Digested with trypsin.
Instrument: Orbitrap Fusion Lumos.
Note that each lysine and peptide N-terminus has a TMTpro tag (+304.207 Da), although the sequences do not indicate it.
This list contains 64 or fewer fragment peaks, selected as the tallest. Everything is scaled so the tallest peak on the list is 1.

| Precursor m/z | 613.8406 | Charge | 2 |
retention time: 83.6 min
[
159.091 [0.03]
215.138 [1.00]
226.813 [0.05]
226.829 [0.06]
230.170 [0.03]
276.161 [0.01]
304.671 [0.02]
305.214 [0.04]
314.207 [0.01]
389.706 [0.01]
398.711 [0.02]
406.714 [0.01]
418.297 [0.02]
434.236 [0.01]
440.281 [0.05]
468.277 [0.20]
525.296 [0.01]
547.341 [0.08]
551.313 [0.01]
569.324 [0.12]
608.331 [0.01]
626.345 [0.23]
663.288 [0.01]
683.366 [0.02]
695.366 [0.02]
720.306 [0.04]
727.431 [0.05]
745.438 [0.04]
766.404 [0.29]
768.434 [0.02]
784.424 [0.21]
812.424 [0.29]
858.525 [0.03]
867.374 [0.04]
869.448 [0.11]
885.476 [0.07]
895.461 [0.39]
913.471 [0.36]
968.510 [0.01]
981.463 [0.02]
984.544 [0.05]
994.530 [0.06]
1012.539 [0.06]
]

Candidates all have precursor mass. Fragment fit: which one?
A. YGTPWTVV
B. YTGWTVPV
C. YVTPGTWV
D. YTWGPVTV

Chosen: B (YTGWTVPV).

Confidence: 0.99
Assigned peaks: {"y2 +PV": 215.138, "y3 +V": 314.207, "b1 +Y": 468.277, "b2 +T": 569.324, "b3 +G": 626.345, "b4 +W": 812.424, "b5 +T": 913.471, "b6 +V": 1012.539, "b2-H2O": 551.313, "b3-H2O": 608.331, "b5-H2O": 895.461, "b6-H2O": 994.530, "a1": 440.281, "a4": 784.424, "a5": 885.476, "a6": 984.544, "imm(W)": 159.091, "whole tag": 305.214}